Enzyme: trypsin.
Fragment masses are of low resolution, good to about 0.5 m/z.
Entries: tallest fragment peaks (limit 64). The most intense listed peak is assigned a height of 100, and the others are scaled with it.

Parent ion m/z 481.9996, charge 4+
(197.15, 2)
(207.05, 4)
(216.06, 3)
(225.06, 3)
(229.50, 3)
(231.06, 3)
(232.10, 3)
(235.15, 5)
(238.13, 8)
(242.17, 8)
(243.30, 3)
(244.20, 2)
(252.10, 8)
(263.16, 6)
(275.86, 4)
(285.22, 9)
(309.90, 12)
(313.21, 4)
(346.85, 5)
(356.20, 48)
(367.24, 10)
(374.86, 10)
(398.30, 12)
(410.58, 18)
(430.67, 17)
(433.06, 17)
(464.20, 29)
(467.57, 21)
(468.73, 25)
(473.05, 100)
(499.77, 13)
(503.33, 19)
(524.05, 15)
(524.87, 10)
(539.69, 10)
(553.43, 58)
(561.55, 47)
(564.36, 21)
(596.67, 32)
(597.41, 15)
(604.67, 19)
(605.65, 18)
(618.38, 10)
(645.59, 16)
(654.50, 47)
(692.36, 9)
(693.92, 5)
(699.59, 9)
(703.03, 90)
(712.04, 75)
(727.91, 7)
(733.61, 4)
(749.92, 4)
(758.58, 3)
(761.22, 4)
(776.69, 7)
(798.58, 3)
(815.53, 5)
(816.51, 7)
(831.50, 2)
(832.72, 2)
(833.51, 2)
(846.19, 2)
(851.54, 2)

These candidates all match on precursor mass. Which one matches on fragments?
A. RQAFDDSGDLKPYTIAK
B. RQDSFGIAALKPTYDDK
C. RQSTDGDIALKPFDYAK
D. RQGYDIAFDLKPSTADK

It's A: RQAFDDSGDLKPYTIAK.

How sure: 99%
Fragment assignments:
252.10  b4(2+)
285.22  b2
309.90  b5(2+)
313.21  y3-H2O
346.85  y6(2+)
356.20  b3
367.24  b6(2+)
398.30  y11(3+)
467.57  y8(2+)
503.33  b4
553.43  y10(2+) or b10(2+)
596.67  y11(2+)
618.38  b5
654.50  y12(2+)
692.36  y6
703.03  y13-H2O(2+)
712.04  y13(2+)